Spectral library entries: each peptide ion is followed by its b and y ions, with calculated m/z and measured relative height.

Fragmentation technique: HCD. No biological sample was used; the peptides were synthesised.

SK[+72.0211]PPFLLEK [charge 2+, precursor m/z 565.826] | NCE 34
147.11 | 6% "y1"
276.16 | 2% "y2"
288.16 | 19% "b2"
373.73 | 4% "y6^2"
385.21 | 1% "b3"
389.24 | 3% "y3"
422.25 | 15% "y7^2"
492.77 | 1% "b8^2"
502.32 | 4% "y4"
649.39 | 2% "y5"
746.44 | 18% "y6"
843.50 | 100% "y7"

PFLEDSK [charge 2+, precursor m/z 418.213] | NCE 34
147.11 | 92% "y1"
234.14 | 100% "y2"
245.13 | 26% "b2"
349.17 | 19% "y3"
358.21 | 5% "b3"
478.21 | 14% "y4"
591.30 | 25% "y5"
738.37 | 25% "y6"

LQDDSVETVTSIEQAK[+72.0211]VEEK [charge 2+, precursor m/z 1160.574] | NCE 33
242.15 | 66% "b2"
357.18 | 25% "b3"
472.20 | 35% "b4"
504.27 | 42% "y4"
704.38 | 43% "y5"
775.42 | 50% "y6"
903.48 | 33% "y7"
1145.60 | 32% "y9"
1232.64 | 47% "y10"
1333.68 | 100% "y11"
1533.80 | 75% "y13"
1662.84 | 58% "y14"

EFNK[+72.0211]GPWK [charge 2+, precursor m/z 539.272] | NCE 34
147.11 | 34% "y1"
277.12 | 4% "b2"
333.19 | 17% "y2"
344.19 | 3% "y5^2"
391.16 | 1% "b3"
401.22 | 1% "y6^2"
430.24 | 31% "y3"
474.75 | 2% "y7^2"
487.27 | 100% "y4"
591.28 | 1% "b4"
648.30 | 1% "b5"
687.38 | 35% "y5"
801.43 | 53% "y6"
948.49 | 7% "y7"